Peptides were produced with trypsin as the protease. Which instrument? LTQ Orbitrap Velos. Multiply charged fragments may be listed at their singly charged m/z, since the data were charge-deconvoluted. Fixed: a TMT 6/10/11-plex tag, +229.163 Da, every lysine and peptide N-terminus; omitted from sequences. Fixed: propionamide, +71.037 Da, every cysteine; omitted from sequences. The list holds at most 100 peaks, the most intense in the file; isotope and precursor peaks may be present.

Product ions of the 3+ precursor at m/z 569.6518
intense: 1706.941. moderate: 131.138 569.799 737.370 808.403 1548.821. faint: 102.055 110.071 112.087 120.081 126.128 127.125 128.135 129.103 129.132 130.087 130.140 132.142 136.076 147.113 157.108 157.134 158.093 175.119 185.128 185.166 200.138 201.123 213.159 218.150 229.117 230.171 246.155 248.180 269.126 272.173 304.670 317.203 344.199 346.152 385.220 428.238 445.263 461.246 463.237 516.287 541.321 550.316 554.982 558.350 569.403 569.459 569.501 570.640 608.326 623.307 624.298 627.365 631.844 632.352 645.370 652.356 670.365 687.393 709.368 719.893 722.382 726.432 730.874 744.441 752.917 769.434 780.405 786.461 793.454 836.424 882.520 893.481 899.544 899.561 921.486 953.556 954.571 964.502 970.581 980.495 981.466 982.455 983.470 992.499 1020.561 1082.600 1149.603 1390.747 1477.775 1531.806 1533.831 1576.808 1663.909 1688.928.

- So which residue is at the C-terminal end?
  R, arginine.

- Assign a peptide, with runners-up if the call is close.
  - SQYEALVEINRR (0.99)

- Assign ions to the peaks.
  102.055 (imm(E)) | 112.087 (imm(R-NH3)) | 126.128 (reporter ion) | 127.125 (reporter ion) | 128.135 (reporter ion) | 129.132 (reporter ion) | 130.140 (reporter ion) | 131.138 (reporter ion) | 132.142 (reporter ion isotope) | 136.076 (imm(Y)) | 157.108 (y1-H2O) | 158.093 (y1-NH3) | 175.119 (y1) | 230.171 (intact tag) | 317.203 (b1) | 344.199 (y5 2+) | 385.220 (y6-NH3 2+) | 428.238 (b2-NH3) | 445.263 (b2) | 541.321 (y4-NH3) | 550.316 (y9 2+) | 558.350 (y4) | 608.326 (b3) | 631.844 (y10 2+) | 670.365 (y5-NH3) | 687.393 (y5) | 737.370 (b4) | 769.434 (y6-NH3) | 786.461 (y6) | 808.403 (b5) | 882.520 (y7-NH3) | 899.544 (y7) | 921.486 (b6) | 953.556 (y8-NH3) | 970.581 (y8) | 1020.561 (b7) | 1082.600 (y9-NH3) | 1149.603 (b8) | 1390.747 (y11) | 1706.941 (parent)

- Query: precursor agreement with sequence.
  m/z calculated: 569.6511. Resulting error: +1.3 ppm.